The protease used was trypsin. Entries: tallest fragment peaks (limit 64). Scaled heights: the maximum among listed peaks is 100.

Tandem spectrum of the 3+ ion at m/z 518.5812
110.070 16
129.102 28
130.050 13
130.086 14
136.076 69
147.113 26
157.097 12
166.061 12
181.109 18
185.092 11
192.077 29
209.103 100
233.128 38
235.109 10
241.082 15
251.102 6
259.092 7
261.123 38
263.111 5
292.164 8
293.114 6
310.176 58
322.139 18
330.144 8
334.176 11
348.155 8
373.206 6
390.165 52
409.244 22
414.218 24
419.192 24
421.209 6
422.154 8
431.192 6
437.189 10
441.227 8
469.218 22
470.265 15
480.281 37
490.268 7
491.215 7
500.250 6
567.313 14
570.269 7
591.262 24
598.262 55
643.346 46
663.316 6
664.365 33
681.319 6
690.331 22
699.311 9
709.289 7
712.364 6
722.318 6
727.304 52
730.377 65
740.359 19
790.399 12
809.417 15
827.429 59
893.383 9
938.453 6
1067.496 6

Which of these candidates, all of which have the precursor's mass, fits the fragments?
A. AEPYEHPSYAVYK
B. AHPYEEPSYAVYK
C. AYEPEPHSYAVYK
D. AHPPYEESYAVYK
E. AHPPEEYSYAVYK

Choice B (AHPYEEPSYAVYK).

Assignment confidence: near certain
Assigned peaks:
| m/z | ion |
|---|---|
| 209.10 | b2 |
| 136.08 | immonium Y |
| 730.38 | y6 |
| 827.43 | y7 |
| 310.18 | y2 |
| 598.26 | b5 |
| 390.17 | int(PYE) |
| 727.30 | b6 |
| 643.35 | y5 |
| 233.13 | int(PY-CO) |
| 261.12 | int(PY) |
| 480.28 | y4 |
| 129.10 | y1-H2O |
| 147.11 | y1 |
| 414.22 | y7 2+ |
| 419.19 | int(PSYA) |
| 409.24 | y3 |
| 469.22 | b4 |
| 181.11 | a2 |
| 322.14 | int(SYA) |
| 110.07 | immonium H |
| 809.42 | y7-H2O |
| 241.08 | int(EE-H2O) |
| 130.09 | y1-NH3 |
| 157.10 | int(PS-CO) |
| 185.09 | int(PS) |
| 334.18 | int(YAV) |
| 235.11 | int(YA) |
| 699.31 | a6 |
| 893.38 | b8-H2O |
| 348.16 | int(PSY) |
| 441.23 | a4 |
| 330.14 | int(PSY-H2O) |
| 422.15 | int(YEE) |
| 292.16 | y2-H2O |
| 709.29 | b6-H2O |
| 259.09 | int(EE) |
| 570.27 | a5 |
| 938.45 | y8-H2O |
| 421.21 | int(SYAV) |
| 1067.50 | y9-H2O |
| 293.11 | int(YE) |
| 251.10 | int(SY) |
| 681.32 | int(PSYAVY) |
| 712.36 | y6-H2O |